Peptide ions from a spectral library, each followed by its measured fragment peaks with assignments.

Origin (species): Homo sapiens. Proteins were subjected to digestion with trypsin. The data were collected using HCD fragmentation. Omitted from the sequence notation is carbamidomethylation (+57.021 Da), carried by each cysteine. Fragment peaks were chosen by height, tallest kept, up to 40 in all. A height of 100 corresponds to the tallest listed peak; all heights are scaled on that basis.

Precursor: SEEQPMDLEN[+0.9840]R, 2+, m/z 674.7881
107.2861		2
110.0715		7
129.0659		8
147.0765		3
160.0017		2
171.0758		2
175.1187		13 y1+
189.0869		20 a2+
197.8445		2
217.0817		37 b2+
240.0978		20 int. EQ-H2O
258.1083		13 int. EQ
259.0928		7 int. EE
289.1330		3
296.0934		2
345.1413		2
346.1238		16 b3+
358.1606		3 int. DLE
363.1505		11
387.0872		2
388.9447		3
419.1872		4 y3+
438.1996		10 y7++
442.2953		2
474.1834		7 b4+
514.0169		2
530.6352		3
532.2728		8 y4+
644.8623		2
647.2989		8 y5+
762.0242		9
778.3414		2 y6+
874.4102		14
875.3919		100 y7+
891.3796		16
990.4465		3
1003.4491		3 y8+
1004.4508		4 y8+ M+1
1132.4883		3 y9+
1133.4954		4 y9+ M+1
ID confidence: confident

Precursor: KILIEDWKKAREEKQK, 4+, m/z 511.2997
101.0713		10 immonium Q
110.0717		25
120.0810		17
129.1025		100 y1-H2O+
130.0868		12 y1-NH3+
135.1225		45
136.0759		16
136.1065		8
147.1130		16 y1+
153.1331		15
159.0918		14 immonium W
197.1650		20
199.1806		31
227.1754		15
370.6870		8
438.5831		9
444.2572		31 y10+++
476.9167		9
502.5406		8
502.7931		11
505.3159		9
505.6471		16
507.0453		31 prec-NH3++++
507.2942		35 prec-NH3++++ M+1
508.7975		15 y8++
509.6536		33
572.8455		12 y9++
576.8511		14
577.3557		16
601.0032		26 y14+++
612.3904		8
626.3857		15
626.8887		17
638.7007		14 y15+++
645.8359		10
665.8823		8 y10++
690.4167		10
690.9163		14
787.9158		22 y12++
844.4622		17 y13++
ID confidence: confident